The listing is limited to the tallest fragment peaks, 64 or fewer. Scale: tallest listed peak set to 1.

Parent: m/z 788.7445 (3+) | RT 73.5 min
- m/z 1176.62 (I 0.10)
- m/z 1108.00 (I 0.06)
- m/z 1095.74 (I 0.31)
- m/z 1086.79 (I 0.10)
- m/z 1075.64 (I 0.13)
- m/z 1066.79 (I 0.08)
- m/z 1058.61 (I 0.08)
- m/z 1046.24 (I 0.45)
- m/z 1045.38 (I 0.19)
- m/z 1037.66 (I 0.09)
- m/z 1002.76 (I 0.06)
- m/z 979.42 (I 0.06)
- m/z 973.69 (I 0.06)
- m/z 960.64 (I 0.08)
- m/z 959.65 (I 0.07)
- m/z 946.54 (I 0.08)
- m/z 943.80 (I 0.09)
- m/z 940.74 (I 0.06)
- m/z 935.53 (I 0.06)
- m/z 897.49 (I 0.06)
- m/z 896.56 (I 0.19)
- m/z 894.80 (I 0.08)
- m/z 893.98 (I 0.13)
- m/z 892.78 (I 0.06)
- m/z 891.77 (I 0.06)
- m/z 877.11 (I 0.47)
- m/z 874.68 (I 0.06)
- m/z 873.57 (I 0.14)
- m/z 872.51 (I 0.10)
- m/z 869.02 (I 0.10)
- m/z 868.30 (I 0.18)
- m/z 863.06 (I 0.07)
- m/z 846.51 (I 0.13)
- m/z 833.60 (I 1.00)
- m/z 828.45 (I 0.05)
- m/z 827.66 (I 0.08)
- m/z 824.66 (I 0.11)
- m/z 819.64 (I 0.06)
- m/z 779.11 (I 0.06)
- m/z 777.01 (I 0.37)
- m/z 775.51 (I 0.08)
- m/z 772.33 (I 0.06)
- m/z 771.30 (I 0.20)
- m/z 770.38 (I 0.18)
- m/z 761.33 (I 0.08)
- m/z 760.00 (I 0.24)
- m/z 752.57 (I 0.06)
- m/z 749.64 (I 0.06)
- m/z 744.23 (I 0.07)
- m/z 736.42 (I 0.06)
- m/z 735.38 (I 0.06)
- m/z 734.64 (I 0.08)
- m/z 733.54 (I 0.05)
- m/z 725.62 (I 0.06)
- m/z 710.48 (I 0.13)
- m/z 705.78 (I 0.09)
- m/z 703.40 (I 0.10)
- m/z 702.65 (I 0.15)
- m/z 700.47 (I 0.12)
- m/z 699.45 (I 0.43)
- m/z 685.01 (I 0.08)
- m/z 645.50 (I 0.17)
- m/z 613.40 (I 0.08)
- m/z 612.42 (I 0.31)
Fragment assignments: 833.60 (b14++); 877.11 (b15++); 1046.24 (b18++); 699.45 (y6); 612.42 (y5); 1095.74 (b19++); 760.00 (b13++); 645.50 (b11++); 846.51 (y7); 1075.64 (y9); 700.47 (y6 M+1); 872.51 (y15++); 1086.79 (b19-H2O++); 1176.62 (b10); 960.64 (y8); 613.40 (y5 M+1); 946.54 (b8)
Putative peptide: AMVYRPDIVMLDNFSPLQVR (firm)
Molecular formula: C106H170N28O29S2; Monoisotopic mass: 2363.2130 Da; Error: -0.6 ppm; Matched intensity: 49%; Bonds covered: 10 of 19; Order not shown by the fragments: A1-R5, P6-I8, V9-M10, P16-Q18

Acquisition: Experimental condition: run type: fraction series; organism: Methanosaeta and Candidatus Velamenicoccus archaeovorus (enrichment culture); material: cells; medium: methanogenic medium with limonene as carbon source; extract: 10 000 S pellet (10kS cells); fraction: gel slice 02. Digestion was done with trypsin. Acquisition: CID on LTQ Orbitrap Velos. MS2 resolution: low (0.5 m/z tolerance).